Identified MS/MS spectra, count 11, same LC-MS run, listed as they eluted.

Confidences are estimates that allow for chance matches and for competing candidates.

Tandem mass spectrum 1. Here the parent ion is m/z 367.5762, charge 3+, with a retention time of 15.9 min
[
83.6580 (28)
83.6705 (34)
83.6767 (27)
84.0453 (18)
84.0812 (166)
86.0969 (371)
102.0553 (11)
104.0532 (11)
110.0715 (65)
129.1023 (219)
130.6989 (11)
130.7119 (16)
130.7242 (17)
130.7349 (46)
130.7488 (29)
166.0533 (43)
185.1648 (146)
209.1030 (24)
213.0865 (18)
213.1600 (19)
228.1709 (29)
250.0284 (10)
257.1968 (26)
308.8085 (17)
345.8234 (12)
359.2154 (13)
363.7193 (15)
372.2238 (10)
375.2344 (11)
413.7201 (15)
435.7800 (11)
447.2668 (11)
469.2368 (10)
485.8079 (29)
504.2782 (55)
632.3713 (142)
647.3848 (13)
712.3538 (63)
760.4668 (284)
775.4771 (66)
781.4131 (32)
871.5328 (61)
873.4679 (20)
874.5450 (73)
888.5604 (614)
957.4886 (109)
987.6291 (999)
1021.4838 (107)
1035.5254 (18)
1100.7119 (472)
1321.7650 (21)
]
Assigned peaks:
375.23  y3
504.28  y4
632.37  y5
760.47  y6
888.56  y7
987.63  y8
213.16  b2
372.22  y6-NH3(2+)
871.53  y7-NH3
435.78  y7-H2O(2+)
485.81  y8-NH3(2+)
185.16  a2
1100.71  parent
228.17  int(VK)
257.20  int(KK)
84.05  imm(E-H2O)
84.08  imm(K-NH3)
86.10  imm(L/I)
102.06  imm(E)
Rank 1: LVKKKERSL (0.99)

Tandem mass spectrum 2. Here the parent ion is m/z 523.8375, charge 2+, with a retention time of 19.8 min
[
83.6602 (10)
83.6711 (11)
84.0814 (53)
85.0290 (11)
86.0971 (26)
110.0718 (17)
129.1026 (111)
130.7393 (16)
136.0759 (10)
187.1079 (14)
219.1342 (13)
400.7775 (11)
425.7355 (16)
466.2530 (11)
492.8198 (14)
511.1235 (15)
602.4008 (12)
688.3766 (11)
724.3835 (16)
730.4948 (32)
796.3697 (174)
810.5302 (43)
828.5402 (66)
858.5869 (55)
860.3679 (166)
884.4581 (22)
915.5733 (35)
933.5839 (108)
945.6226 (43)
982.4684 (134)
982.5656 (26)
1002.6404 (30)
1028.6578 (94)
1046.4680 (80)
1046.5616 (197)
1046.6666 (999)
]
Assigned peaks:
219.13  y2
602.40  y5
730.49  y6
858.59  y7
945.62  y8
828.54  b7
915.57  b8
810.53  b7-H2O
1046.67  parent
84.08  imm(K-NH3)
86.10  imm(L/I)
Rank 1: TSKKRKVSL (0.90)

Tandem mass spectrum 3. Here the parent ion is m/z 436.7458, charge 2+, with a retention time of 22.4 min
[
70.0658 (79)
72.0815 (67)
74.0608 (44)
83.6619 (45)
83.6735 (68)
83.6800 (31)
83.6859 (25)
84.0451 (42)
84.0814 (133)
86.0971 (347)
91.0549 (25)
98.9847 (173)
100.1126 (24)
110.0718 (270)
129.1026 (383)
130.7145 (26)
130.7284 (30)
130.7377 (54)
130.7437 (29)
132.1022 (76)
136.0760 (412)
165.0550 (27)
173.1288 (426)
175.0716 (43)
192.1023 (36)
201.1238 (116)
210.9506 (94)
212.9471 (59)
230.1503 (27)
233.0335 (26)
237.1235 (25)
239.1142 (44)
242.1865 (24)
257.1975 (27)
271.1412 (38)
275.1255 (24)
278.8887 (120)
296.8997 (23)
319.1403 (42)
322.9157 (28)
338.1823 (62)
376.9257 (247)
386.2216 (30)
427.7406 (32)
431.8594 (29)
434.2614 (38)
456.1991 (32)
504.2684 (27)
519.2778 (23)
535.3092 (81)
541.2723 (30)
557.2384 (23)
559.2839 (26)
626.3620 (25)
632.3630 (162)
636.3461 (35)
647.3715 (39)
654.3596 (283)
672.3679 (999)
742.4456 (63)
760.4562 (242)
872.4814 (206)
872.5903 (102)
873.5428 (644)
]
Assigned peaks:
132.10  y1
434.26  y4
535.31  y5
672.37  y6
386.22  y7(2+)
201.12  b2
338.18  b3
654.36  b6
636.35  b6-H2O
74.06  a1
173.13  a2
626.36  a6
427.74  parent-H2O(2+)
872.48  parent
175.07  int(SS)
230.15  int(TK)
239.11  int(HT)
72.08  imm(V)
84.08  imm(K-NH3)
86.10  imm(L/I)
110.07  imm(H)
Rank 1: TVHTKSSL (0.99)

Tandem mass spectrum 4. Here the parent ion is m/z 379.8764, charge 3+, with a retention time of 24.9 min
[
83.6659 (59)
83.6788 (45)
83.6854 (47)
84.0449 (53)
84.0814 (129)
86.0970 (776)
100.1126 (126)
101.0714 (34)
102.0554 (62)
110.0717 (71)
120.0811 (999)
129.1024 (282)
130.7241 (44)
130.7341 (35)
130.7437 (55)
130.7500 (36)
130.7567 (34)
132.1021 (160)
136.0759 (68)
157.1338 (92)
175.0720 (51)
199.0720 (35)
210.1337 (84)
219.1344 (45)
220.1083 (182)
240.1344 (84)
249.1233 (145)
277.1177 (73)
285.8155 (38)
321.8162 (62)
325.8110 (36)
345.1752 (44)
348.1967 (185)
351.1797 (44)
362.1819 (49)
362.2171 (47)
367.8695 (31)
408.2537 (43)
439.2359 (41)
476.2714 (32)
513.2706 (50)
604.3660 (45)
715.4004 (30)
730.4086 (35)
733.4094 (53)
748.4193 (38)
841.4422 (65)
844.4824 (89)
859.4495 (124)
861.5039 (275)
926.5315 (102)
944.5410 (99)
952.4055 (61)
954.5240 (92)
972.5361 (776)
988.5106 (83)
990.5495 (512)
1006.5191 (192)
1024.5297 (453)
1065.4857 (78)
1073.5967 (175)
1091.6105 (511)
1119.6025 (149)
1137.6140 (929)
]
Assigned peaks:
132.10  y1
219.13  y2
476.27  y4
604.37  y5
733.41  y6
861.50  y7
990.55  y8
277.12  b2
1006.52  b8
715.40  y6-H2O
844.48  y7-NH3
972.54  y8-H2O
988.51  b8-H2O
249.12  a2
1137.61  parent
345.18  int(KES)
84.04  imm(E-H2O)
84.08  imm(K-NH3)
86.10  imm(L/I)
102.06  imm(E)
120.08  imm(F)
Rank 1: FEKEKKESL (0.99)

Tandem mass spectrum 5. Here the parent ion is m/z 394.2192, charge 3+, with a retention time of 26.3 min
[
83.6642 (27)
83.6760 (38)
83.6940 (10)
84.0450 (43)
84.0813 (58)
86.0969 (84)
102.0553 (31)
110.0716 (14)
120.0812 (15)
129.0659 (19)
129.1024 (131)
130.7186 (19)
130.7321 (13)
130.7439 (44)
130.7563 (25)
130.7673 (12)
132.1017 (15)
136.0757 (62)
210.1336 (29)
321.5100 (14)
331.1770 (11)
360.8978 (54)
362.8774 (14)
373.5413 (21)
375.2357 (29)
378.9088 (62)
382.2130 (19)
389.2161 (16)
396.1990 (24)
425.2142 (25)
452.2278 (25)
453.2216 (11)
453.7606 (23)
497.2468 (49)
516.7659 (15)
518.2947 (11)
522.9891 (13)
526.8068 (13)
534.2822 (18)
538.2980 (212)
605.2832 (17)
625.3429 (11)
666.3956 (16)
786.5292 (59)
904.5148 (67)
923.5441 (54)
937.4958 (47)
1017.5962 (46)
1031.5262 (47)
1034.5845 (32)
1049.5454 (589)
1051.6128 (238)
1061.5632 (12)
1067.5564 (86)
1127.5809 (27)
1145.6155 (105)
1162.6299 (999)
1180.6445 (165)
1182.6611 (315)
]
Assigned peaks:
132.10  y1
375.24  y3
538.30  y4
666.40  y5
923.54  y7
1051.61  y8
1049.55  b8
453.76  y7-NH3(2+)
1034.58  y8-NH3
396.20  b3-H2O
497.25  b4-H2O
625.34  b5-H2O
1031.53  b8-H2O
516.77  b8-NH3(2+)
102.06  a1
1180.64  parent
84.05  imm(E-H2O)
84.08  imm(K-NH3)
86.10  imm(L/I)
136.08  imm(Y)
Rank 1: EQRTKYRSL (0.99)

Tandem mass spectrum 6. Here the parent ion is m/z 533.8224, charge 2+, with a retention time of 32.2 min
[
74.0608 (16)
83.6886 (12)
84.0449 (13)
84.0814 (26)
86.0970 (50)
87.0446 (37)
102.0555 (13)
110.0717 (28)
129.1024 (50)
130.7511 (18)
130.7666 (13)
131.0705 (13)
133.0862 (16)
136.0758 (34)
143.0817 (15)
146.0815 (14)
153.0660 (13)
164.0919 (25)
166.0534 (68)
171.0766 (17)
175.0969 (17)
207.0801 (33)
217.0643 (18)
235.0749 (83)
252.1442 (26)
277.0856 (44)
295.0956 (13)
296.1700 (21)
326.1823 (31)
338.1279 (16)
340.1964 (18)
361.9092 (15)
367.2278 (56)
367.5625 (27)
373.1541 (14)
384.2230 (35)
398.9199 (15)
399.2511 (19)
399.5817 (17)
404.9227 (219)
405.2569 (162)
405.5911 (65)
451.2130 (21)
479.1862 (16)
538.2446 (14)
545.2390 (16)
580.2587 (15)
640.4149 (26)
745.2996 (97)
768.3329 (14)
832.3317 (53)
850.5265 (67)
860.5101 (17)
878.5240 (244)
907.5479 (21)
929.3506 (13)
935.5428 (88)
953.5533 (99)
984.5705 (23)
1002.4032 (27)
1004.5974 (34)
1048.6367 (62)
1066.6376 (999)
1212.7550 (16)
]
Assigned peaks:
326.18  y3
953.55  y8
640.41  b5
878.52  b7
935.54  b8
860.51  b7-H2O
850.53  a7
907.55  a8
1066.64  parent
74.06  imm(T)
84.04  imm(E-H2O)
84.08  imm(K-NH3)
86.10  imm(L/I)
102.06  imm(E)
110.07  imm(H)
Rank 1: LLREKTHGL (0.99)

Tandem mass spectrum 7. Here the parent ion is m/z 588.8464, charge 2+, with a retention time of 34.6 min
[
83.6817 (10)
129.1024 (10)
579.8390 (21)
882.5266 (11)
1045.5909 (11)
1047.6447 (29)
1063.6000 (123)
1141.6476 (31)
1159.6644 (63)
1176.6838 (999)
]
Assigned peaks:
1047.64  y8
882.53  b7
1045.59  b8
579.84  parent-H2O(2+)
1176.68  parent
Rank 1: ELKQRARYL (0.90)

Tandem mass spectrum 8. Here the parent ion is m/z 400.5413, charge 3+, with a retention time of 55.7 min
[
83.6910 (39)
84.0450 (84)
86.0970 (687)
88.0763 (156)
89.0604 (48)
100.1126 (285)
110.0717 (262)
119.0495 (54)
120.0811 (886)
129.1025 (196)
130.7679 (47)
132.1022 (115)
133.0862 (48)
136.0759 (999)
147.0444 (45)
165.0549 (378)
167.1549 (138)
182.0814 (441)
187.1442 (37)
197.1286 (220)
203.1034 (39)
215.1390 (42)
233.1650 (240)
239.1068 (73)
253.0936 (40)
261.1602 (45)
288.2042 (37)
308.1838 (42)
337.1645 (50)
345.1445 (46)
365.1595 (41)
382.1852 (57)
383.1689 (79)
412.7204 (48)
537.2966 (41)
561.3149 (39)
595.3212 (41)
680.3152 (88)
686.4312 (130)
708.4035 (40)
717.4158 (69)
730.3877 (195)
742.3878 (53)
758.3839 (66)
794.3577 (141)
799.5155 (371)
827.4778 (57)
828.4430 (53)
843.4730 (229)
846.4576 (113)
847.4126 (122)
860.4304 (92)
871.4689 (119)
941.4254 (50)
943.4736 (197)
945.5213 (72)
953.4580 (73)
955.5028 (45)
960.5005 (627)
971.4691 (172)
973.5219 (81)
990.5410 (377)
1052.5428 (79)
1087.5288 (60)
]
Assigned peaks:
182.08  y1
345.14  y2
412.72  y6(2+)
1052.54  y8
261.16  b2
742.39  b6
233.17  a2
86.10  imm(L/I)
110.07  imm(H)
120.08  imm(F)
136.08  imm(Y)
Rank 1: FLDHKTLYY (0.99)

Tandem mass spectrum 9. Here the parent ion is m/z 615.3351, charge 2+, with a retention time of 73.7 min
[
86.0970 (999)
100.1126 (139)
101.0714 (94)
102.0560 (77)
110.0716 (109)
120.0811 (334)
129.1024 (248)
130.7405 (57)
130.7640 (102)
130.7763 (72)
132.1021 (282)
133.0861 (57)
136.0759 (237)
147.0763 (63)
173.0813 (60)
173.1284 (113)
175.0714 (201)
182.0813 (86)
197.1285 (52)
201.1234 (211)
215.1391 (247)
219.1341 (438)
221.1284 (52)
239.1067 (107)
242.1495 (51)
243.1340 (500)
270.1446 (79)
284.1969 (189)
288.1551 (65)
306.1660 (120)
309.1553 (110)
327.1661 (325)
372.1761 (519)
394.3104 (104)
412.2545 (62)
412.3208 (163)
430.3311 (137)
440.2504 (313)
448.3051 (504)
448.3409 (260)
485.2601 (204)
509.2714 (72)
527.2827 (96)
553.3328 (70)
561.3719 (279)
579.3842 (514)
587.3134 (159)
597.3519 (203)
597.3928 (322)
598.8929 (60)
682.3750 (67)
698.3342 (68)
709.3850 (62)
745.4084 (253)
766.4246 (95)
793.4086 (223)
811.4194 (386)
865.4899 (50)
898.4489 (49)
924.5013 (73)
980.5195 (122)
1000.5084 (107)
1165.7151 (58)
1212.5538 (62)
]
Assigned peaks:
132.10  y1
219.13  y2
306.17  y3
745.41  y7
243.13  b2
372.18  b3
485.26  b4
811.42  b7
924.50  b8
201.12  y2-H2O
288.16  y3-H2O
793.41  b7-H2O
215.14  a2
309.16  int(PTQ-H2O)
327.17  int(PTQ)
440.25  int(LPTQ)
527.28  int(PTQIS)
86.10  imm(L/I)
101.07  imm(Q)
102.06  imm(E)
Rank 1: IEELPTQISSL (0.99)

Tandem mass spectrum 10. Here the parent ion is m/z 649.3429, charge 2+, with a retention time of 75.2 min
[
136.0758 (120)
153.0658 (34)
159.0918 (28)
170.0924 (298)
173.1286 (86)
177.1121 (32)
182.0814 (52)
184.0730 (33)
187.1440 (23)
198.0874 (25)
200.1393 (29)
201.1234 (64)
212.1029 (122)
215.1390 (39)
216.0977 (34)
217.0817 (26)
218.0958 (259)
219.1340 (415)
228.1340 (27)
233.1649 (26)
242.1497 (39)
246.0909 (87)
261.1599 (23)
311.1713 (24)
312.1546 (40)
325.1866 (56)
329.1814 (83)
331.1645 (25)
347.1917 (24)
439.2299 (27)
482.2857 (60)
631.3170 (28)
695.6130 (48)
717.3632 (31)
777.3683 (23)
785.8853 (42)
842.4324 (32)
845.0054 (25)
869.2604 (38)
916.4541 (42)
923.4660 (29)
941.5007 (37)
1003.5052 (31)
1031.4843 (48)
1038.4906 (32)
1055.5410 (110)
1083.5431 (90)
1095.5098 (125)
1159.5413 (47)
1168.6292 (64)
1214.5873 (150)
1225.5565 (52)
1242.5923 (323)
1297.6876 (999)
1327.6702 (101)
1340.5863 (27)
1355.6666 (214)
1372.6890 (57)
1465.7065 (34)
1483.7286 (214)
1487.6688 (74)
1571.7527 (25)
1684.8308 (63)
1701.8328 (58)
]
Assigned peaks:
182.08  y1
1083.54  y8
215.14  b2
1003.51  b8
312.15  b3-H2O
187.14  a2
136.08  imm(Y)
Rank 1: LTDEQIRFLY (0.90)

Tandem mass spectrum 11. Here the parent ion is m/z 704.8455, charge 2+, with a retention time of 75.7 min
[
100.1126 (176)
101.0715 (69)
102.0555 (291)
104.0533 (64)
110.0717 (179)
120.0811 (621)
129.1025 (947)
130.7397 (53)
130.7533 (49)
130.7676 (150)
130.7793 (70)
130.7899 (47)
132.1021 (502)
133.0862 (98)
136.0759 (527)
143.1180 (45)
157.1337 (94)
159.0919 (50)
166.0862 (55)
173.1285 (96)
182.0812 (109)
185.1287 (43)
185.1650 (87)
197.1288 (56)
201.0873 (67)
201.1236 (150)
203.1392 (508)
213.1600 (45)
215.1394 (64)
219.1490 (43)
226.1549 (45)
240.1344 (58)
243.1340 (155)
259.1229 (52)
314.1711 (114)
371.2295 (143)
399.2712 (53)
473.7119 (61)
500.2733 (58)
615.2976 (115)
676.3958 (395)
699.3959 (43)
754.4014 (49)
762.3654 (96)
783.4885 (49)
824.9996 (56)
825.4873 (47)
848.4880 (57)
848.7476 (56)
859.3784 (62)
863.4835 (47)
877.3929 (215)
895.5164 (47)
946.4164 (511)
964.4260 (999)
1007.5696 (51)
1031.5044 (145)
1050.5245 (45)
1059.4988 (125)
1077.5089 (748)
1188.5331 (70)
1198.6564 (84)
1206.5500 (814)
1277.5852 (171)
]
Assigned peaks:
132.10  y1
203.14  y2
371.23  b3
500.27  b4
615.30  b5
762.37  b6
877.39  b7
964.43  b8
1077.51  b9
1206.55  b10
1277.59  b11
185.13  y2-H2O
314.17  y3-H2O
240.13  b2-H2O
859.38  b7-H2O
946.42  b8-H2O
473.71  b8-H2O(2+)
1059.50  b9-H2O
1188.53  b10-H2O
173.13  int(SL-CO)
201.09  int(EA)
201.12  int(SL)
215.14  int(EI-CO)
243.13  int(EI)
102.06  imm(E)
120.08  imm(F)
Rank 1: KEIEDFDSLEAL (0.99)

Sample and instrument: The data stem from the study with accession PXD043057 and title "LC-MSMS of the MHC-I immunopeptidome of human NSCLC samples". The sample under study is from Homo sapiens. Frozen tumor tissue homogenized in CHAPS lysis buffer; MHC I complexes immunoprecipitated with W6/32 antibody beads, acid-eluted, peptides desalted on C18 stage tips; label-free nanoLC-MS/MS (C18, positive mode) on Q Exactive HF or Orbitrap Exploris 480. Was there a digestion step? No, the peptides were measured without protease treatment.